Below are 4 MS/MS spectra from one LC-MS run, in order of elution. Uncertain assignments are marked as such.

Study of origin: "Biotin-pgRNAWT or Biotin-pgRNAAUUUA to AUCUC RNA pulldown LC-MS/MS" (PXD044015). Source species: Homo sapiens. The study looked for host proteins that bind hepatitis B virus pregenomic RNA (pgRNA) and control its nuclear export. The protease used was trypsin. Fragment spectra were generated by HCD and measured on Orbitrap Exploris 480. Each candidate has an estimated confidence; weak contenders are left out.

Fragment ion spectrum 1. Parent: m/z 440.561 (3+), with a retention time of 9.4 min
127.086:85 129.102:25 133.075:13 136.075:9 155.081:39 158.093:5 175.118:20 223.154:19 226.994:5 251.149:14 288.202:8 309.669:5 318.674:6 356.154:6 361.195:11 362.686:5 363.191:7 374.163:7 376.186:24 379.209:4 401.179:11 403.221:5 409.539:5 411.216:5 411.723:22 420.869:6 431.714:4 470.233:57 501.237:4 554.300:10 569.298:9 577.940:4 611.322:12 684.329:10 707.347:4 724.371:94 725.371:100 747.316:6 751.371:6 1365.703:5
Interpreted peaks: y1 +R 175.12, y4 +PS[Dehydrated]E 470.23, y5 +V 569.30, y6 +D 684.33, b2 +HI 251.15, b3 +Q 379.21, b5++ +KE 318.67, b6 +D 751.37, b6++ 376.19, y1-NH3 158.09, y3-NH3 356.15, b3-H2O 361.20, b5-H2O++ 309.67, a2 223.15
Suggested sequence: HIQKEDVPS[Dehydrated]ER
Posterior probability: 55%
Other candidates: HIQKEDVPSE[Dehydrated]R 35%
The site of the modification is ambiguous.
Species: Bos taurus
Measured neutral mass: 1318.661 Da

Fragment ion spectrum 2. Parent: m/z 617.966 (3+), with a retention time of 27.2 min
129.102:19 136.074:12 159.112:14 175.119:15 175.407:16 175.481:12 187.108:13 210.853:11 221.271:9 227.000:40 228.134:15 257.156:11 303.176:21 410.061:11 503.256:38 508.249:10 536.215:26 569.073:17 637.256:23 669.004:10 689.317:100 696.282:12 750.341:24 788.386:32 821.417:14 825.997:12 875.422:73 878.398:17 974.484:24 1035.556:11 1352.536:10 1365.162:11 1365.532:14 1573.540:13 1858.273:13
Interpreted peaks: y1 +R 175.12, y2 +Q 303.18, y4 +AE 503.26, y6 +AD 689.32, y7 +V 788.39, y8 +S 875.42, y9 +V 974.48, b2 +KQ 257.16, b4 +C[Trioxidation]Q 536.22, b5 +T 637.26, b6 +L 750.34, b7 +Q 878.40, internal-VS-CO 159.11, internal-VS 187.11, internal-QV 228.13
Suggested sequence: KQC[Trioxidation]QTLQVSVADAEQR
Posterior probability: 85%
Other candidates: -
Chemical formula: C73H126N24O30S
Intensity explained: 62%
Species: Homo sapiens
Measured neutral mass: 1850.876 Da

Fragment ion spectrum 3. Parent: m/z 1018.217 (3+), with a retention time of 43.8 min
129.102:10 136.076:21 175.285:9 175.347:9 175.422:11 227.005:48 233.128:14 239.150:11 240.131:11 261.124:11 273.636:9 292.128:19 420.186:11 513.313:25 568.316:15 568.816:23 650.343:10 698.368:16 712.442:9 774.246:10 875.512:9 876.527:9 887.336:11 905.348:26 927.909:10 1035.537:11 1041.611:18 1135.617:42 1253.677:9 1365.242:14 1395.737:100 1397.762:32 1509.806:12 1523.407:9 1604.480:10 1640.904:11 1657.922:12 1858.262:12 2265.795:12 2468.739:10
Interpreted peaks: y5 513.31, y7 +AK 712.44, y8 +Y 875.51, y10 +PY 1135.62, y10++ 568.32, y12 +PY 1395.74, y12++ 698.37, b2 +YQ 292.13, b3 +Q 420.19, b9 1041.61, b12 +NNQ 1397.76, b14 +FL 1657.92, b14-NH3 1640.90, internal-PY-CO 233.13, internal-PY 261.12, Y immonium 136.08
Suggested sequence: YQQKPVALINNQFLPYPYYAKPAAVR
Posterior probability: 90%
Other candidates: -
Chemical formula: C146H218N36O36
Intensity explained: 54%
Species: Bos taurus
Measured neutral mass: 3051.629 Da
Cleavage: one end was not made by the enzyme

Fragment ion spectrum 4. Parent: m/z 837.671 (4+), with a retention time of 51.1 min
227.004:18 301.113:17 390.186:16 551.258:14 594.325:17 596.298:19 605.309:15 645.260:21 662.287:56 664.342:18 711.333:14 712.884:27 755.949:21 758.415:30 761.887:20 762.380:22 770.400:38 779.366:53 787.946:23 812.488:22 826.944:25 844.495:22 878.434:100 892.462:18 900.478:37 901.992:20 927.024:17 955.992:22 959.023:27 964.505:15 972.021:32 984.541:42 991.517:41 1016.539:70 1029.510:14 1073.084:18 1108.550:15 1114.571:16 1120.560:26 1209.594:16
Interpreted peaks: y7 758.42, y17++ 955.99, y20++ +TLD 1120.56, b10 1108.55, b11 +T 1209.59, b11++ 605.31, b27+++ 991.52, b28+++ +N 1029.51, b11-H2O++ 596.30
Suggested sequence: IITHPNFNGNTLDNDIMLIKLSSPATLNSR with a calcium ion in place of two protons (+37.947 Da) (unlocalised)
Posterior probability: 30%
Other candidates: -
Measured neutral mass: 3346.655 Da